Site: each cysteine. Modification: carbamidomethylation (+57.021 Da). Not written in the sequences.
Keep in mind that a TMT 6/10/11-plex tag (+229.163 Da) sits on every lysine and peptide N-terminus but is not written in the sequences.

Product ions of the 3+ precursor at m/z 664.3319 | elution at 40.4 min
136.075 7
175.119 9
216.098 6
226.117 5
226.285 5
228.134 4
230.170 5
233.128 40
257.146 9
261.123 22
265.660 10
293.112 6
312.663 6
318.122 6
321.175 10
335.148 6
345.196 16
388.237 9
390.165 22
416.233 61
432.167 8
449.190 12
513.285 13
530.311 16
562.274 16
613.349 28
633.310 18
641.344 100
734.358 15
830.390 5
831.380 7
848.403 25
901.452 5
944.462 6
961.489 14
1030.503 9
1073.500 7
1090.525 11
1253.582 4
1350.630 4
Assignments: 175.119 [y1 +R], 335.148 [y2 +C], 449.190 [y3 +N], 562.274 [y4 +I], 633.310 [y5 +A], 734.358 [y6 +T], 848.403 [y7 +N], 961.489 [y8 +L], 1090.525 [y9 +E], 1253.582 [y10 +Y], 1350.630 [y11 +P], 345.196 [b1 +D], 416.233 [b2 +A], 513.285 [b3 +P], 641.344 [b4 +Q], 901.452 [b6 +PY], 1030.503 [b7 +E], 318.122 [y2-NH3], 432.167 [y3-NH3], 830.390 [y7-H2O], 831.380 [y7-NH3], 944.462 [y8-NH3], 1073.500 [y9-NH3], 388.237 [a2], 613.349 [a4], 216.098 [internal NT], 226.117 [internal PQ], 228.134 [internal LN], 233.128 [internal PY-CO], 261.123 [internal PY], 293.112 [internal YE], 390.165 [internal PYE], 136.075 [Imm-Y], 230.170 [cleaved tag]
Top candidate: DAPQPYELNTAINCR (99%)
Chemical formula: C82[13C]4H136N23[15N]O28S
Theoretical neutral mass: 1989.9781 Da
Precursor mass error: -2.1 ppm
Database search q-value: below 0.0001
Organism: Homo sapiens
Measured neutral mass: 1989.974 Da
Order taken from the database: none

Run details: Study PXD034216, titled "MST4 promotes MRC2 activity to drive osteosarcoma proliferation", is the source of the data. This one is from Homo sapiens. Enzymatic digestion was performed using trypsin. Note that the data were acquired on Orbitrap Fusion with HCD fragmentation.